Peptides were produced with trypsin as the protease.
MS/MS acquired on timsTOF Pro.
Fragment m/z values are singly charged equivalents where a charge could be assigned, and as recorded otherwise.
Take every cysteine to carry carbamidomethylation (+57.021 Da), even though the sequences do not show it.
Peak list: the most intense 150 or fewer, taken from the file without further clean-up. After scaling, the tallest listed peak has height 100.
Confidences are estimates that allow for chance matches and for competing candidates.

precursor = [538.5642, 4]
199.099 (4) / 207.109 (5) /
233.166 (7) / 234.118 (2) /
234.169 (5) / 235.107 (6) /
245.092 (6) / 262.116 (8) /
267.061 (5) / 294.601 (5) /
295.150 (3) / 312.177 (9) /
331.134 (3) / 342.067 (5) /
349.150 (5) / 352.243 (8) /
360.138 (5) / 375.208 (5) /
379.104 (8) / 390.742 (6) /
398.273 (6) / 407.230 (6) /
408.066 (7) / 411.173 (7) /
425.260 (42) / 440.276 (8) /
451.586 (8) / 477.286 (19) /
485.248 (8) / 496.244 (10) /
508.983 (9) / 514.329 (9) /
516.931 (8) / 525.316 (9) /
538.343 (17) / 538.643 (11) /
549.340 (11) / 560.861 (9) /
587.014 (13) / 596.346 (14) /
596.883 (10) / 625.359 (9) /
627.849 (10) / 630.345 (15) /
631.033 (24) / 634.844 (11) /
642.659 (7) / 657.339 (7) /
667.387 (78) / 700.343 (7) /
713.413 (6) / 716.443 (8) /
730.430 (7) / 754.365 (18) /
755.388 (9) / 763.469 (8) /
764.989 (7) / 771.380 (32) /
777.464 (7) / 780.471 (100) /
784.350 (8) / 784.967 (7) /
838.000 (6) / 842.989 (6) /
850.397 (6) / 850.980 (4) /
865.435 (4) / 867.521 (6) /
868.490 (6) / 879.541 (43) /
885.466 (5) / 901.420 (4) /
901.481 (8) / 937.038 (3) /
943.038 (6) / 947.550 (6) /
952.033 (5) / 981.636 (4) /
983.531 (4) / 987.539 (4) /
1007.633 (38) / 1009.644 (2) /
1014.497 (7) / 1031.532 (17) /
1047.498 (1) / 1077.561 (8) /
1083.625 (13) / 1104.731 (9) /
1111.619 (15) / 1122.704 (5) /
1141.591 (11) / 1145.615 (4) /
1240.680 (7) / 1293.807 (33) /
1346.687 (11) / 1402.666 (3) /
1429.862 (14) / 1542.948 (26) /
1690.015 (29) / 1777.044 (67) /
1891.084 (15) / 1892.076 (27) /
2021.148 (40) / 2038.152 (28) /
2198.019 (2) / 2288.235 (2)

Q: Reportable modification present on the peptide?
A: None to report.

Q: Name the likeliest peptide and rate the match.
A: IFNSFLHTALKVLEILHR
P(correct): 99%

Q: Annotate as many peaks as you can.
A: 233.166 a2; 235.107 SF internal; 262.116 FN internal; 295.150 y2-NH3; 312.177 y2; 349.150 FNS internal; 390.742 y6++; 425.260 y3; 440.276 y7++; 477.286 y12+++; 485.248 SFLH internal; 560.861 y9++; 627.849 b11-H2O++; 631.033 y16+++; 667.387 y5; 763.469 y13-NH3++; 780.471 y6; 879.541 y7; 937.038 y16-H2O++; 1007.633 y8; 1014.497 b9-NH3; 1031.532 b9; 1429.862 y12; 1542.948 y13; 1690.015 y14; 1777.044 y15; 1891.084 y16; 1892.076 y16 isotope; 2021.148 y17-NH3; 2038.152 y17